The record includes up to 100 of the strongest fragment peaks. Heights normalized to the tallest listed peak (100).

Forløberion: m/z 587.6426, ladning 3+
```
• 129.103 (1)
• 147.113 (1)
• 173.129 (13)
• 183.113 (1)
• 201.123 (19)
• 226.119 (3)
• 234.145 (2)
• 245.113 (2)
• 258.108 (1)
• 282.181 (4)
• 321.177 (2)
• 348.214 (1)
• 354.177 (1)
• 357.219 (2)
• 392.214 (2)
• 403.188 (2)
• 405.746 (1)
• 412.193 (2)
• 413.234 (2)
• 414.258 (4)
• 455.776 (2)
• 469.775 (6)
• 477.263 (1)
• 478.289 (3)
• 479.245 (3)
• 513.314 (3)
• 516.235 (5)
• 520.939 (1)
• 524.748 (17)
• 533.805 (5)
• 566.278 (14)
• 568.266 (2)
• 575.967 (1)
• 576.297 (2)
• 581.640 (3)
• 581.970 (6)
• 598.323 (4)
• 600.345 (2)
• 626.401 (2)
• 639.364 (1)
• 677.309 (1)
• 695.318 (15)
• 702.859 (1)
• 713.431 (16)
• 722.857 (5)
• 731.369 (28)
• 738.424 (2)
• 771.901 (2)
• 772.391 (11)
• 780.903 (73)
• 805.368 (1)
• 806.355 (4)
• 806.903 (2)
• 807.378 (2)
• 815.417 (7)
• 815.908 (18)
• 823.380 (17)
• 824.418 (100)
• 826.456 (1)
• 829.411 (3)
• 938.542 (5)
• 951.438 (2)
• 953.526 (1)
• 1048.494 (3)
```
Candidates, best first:
- ISVGRLSPQQESSASSK 99%
Mods: none
Formula: C72H125N23O28
Calculated mass: 1759.9064 Da
Backbone bonds with an ion: 16 of 16
Order not fixed by the main ion series: none
Fragment matches:
  129.103 y1-H2O+
  147.113 y1+
  173.129 a2+
  183.113 b2-H2O+
  201.123 b2+
  226.119 int(PQ)
  234.145 y2+
  258.108 int(QE)
  282.181 b3-H2O+
  321.177 y3+
  348.214 b7-H2O++
  354.177 int(PQQ)
  392.214 y4+
  403.188 y8-H2O++
  405.746 b8++
  412.193 y8++
  469.775 b9++
  479.245 y5+
  513.314 b5+
  516.235 y10-NH3++
  520.939 y15+++
  524.748 y10++
  533.805 b10++
  566.278 y6+
  568.266 y11++
  581.640 precursor-H2O+++
  581.970 precursor-NH3+++
  598.323 b11++
  626.401 b6+
  677.309 y7-H2O+
  695.318 y7+
  702.859 y13++
  713.431 b7+
  722.857 y14-NH3++
  731.369 y14++
  771.901 y15-H2O++
  772.391 y15-NH3++
  780.903 y15++
  805.368 y8-H2O+
  806.355 y8-NH3+
  815.417 y16-H2O++
  815.908 y16-NH3++
  823.380 y8+
  824.418 y16++
  938.542 b9+
  951.438 y9+
  1048.494 y10+

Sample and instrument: Conditions of this sample: run type: standard. Spectra were acquired by HCD fragmentation. The sample consists of synthetic peptides.